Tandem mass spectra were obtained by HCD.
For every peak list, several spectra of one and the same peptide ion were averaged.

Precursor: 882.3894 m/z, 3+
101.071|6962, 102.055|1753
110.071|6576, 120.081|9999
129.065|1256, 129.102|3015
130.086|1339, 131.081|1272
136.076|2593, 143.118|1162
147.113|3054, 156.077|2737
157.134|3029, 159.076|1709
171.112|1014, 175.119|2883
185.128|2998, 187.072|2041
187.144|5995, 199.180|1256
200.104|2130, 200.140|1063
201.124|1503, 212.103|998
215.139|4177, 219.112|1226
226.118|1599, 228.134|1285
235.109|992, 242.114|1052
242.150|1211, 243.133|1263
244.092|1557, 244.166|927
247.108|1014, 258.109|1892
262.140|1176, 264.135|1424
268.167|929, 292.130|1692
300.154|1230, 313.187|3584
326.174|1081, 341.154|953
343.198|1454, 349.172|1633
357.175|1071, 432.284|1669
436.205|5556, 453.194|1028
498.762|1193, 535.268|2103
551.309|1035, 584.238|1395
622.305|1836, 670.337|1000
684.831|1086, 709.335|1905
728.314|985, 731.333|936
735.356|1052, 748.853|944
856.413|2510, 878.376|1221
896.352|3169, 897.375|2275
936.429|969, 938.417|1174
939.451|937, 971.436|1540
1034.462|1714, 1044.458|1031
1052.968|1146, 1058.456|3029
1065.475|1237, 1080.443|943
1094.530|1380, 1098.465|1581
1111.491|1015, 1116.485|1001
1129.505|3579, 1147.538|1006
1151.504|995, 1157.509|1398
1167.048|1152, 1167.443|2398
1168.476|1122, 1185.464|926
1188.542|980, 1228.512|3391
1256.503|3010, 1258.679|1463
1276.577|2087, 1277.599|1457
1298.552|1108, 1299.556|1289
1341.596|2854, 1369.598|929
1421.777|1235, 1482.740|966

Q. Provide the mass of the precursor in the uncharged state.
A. Applying (m/z − 1.00728) × 3 yields 2644.146 Da.

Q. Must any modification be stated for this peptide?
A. Modified: yes (a sodium ion in place of a proton on E5).

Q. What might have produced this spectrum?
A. ASTQELEDMASALFASDFSSVSSDK + a sodium ion in place of a proton (+21.982 Da) (site open)
Assignment confidence: 0.99

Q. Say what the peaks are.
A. F immonium at 120.08, Q immonium at 101.07, y4 at 436.21, y11 at 1129.51, a12 at 1228.51, b8 at 896.35, y1 at 147.11, y10 at 1058.46, y1-H2O at 129.10, b12 at 1256.50, a13 at 1341.60, y8 at 856.41, b11-H2O at 1167.44, y5 at 535.27, y12 at 1276.58, y7 at 709.34, y6 at 622.31, E immonium at 102.06, b2 at 159.08, y3 at 349.17, y9 at 971.44, y12+i at 1277.60, int. ASAL at 343.20, y1-NH3 at 130.09, a2 at 131.08, y2 at 262.14, b3-H2O at 242.11, y11-H2O at 1111.49, b10-H2O at 1080.44, b13 at 1369.60, b11 at 1185.46

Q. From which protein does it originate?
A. Protein FdhE (fdhE, P13024), residues 132 to 156.